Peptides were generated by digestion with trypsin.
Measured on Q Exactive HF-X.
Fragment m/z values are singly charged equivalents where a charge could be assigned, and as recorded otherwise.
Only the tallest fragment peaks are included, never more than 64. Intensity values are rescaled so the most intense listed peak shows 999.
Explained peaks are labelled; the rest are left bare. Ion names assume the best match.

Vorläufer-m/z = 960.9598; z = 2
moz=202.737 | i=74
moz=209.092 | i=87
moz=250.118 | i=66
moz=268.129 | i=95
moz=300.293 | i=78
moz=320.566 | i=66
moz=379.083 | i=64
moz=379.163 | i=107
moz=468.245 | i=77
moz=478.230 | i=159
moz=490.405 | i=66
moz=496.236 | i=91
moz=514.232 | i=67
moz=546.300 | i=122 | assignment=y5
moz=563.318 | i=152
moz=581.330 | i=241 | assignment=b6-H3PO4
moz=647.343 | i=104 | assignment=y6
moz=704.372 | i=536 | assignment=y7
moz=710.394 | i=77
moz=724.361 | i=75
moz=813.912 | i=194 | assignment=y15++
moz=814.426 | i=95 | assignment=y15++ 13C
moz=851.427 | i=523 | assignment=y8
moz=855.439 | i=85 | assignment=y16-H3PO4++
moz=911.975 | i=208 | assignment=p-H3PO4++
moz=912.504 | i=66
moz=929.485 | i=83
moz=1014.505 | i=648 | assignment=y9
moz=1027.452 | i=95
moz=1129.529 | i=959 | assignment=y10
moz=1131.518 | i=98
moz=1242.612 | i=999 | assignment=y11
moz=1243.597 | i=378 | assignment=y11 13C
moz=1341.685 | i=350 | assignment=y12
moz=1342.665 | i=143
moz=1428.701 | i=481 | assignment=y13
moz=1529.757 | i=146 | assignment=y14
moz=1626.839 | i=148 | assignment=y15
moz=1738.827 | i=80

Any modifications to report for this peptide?
Yes. To report: phosphorylation on T2.

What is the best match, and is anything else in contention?
LT(+79.97)PTSVLDYFGTGSVQR 0.99

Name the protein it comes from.
Replication factor C subunit 1 (RFC1, P35251), residues 160 to 176.

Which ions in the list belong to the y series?
y5, y6, y7, y8, y9, y10, y11, y12, y13, y14 and y15.